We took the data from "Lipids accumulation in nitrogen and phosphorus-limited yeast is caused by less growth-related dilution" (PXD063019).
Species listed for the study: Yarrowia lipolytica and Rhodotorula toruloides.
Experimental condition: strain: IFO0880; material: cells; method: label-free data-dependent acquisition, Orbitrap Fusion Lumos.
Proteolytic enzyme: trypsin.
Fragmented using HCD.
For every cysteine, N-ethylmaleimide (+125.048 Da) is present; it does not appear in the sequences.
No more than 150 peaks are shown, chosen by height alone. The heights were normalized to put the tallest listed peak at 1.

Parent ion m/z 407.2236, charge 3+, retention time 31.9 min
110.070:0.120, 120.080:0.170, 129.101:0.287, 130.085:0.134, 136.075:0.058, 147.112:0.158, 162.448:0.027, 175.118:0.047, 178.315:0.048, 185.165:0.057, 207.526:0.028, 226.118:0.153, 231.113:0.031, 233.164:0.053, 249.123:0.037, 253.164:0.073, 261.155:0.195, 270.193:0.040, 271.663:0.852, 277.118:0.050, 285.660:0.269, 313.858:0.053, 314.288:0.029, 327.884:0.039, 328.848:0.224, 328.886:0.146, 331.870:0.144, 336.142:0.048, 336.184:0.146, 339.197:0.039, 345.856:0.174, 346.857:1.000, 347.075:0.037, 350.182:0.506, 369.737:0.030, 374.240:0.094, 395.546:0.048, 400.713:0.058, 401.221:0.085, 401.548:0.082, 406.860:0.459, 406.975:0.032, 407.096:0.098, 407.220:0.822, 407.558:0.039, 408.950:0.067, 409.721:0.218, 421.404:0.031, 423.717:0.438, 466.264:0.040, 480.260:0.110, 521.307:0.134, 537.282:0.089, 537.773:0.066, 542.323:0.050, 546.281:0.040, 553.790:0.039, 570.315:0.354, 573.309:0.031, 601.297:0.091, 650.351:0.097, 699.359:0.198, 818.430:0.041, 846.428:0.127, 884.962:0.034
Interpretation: LRYHEFLNK (near certain)
Molecular formula: C57H86N16O14
Calculated mass: 1218.6509 Da
Precursor error: -1.6 ppm
Explained intensity: 42%
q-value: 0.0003
Residues whose order the peaks leave open: Y3-H4
Assignments: y1 = 147.112, y2 = 261.155, y3 = 374.240, y4 = 521.307, y5 = 650.351, y8^2+ = 553.790, b2 = 270.193, b4 = 570.315, b4^2+ = 285.660, b5 = 699.359, b5^2+ = 350.182, b6 = 846.428, b6^2+ = 423.717, b7^2+ = 480.260, b8^2+ = 537.282, y1-H2O = 129.101, y1-NH3 = 130.085, b2-NH3 = 253.164, a4 = 542.323, a6 = 818.430, precursor-H2O^3+ = 401.221, precursor-NH3^3+ = 401.548, internal EF-CO = 249.123, internal EF = 277.118, imm H = 110.070, imm F = 120.080, imm Y = 136.075